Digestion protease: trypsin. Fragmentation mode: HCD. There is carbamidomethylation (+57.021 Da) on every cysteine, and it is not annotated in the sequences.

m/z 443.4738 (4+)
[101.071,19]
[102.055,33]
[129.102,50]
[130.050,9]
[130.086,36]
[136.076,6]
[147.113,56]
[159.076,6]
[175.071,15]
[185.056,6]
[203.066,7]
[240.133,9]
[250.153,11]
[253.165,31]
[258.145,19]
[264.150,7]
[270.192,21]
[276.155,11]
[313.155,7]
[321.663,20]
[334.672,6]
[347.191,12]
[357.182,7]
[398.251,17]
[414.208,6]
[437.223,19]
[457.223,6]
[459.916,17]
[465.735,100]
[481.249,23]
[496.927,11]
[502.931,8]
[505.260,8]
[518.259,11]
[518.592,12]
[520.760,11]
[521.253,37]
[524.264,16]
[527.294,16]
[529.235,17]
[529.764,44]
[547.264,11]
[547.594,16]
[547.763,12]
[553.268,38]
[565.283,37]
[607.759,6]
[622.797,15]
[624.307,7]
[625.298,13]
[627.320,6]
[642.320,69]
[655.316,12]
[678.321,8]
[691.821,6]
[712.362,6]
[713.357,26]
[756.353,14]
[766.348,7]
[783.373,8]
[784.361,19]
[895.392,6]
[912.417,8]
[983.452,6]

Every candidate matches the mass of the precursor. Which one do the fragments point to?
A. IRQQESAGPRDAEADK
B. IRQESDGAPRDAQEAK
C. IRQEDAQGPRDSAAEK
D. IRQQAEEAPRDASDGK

C; IRQEDAQGPRDSAAEK. A count of matched b and y ions gives 5 for A, 8 for B, 18 for C and 4 for D.

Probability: 99%
Labelled peaks: 147.11 y1; 276.16 y2; 347.19 y3; 505.26 y5; 437.22 y8++; 465.74 y9++; 529.76 y10++; 565.28 y11++; 622.80 y12++; 553.27 y15+++; 270.19 b2; 398.25 b3; 527.29 b4; 264.15 b4++; 642.32 b5; 321.66 b5++; 713.36 b6; 357.18 b6++; 129.10 y1-H2O; 130.09 y1-NH3; 258.15 y2-H2O; 457.22 y9-NH3++; 520.76 y10-H2O++; 521.25 y10-NH3++; 253.17 b2-NH3; 624.31 b5-H2O; 625.30 b5-NH3; 159.08 int(SA); 175.07 int(DS-CO); 185.06 int(DS-H2O); 203.07 int(DS); 414.21 int(RQE); 529.24 int(RQED); 101.07 imm. Q; 102.06 imm. E